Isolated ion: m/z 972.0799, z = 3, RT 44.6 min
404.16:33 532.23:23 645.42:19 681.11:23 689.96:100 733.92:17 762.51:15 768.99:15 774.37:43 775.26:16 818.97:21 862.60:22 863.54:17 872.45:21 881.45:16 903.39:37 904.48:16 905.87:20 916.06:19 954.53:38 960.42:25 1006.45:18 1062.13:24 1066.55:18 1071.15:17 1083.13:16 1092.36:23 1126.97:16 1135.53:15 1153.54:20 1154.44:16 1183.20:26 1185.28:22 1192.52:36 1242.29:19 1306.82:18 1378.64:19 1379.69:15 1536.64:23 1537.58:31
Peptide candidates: {"SAGC[Carbamidomethyl]GGGGGAGGGGGSSSGGGSPQSYEELQTQR": "90%"}
PTMs: carbamidomethylation on C4
Chemical formula: C112H176N40O50S
Theoretical neutral mass: 2913.2180 Da
Mass error: -0.0 ppm
Share of listed intensity explained: 72%
Cleavages seen: 13 of 32
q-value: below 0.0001
Protein: Twist-related protein 1 (TWIST1, Q15672)
Location: 78-110
Explained peaks: 404.16 y3, 532.23 y4, 645.42 y5, 689.96 y11(2+), 768.99 b22(2+), 774.37 y6, 775.26 y6 M+1, 818.97 y15(2+), 862.60 y16(2+), 872.45 b24-H2O(2+), 881.45 b24(2+), 903.39 y7 or b13, 905.87 y17(2+), 916.06 b25-H2O(2+), 960.42 b14, 1006.45 y20(2+) or b26(2+), 1062.13 b27-H2O(2+), 1066.55 y8, 1071.15 b27(2+), 1083.13 y23-H2O(2+), 1092.36 y23(2+), 1135.53 b28(2+) or y9-H2O, 1153.54 y9, 1154.44 y9 M+1, 1183.20 b29-H2O(2+), 1306.82 b31(2+), 1378.64 y11 or y31(2+), 1536.64 b22

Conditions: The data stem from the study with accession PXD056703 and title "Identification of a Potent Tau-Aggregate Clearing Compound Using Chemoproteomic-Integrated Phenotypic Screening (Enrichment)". The sample was obtained from Homo sapiens. Sample conditions: strain: SH-SY5Y; material: cell lysate; extract: streptavidin enrichment of probe-labelled proteins. Digestion protease: trypsin. The instrument in this experiment was Orbitrap Fusion Lumos; ions were fragmented by CID. Fragment m/z values are accurate only to about 0.5.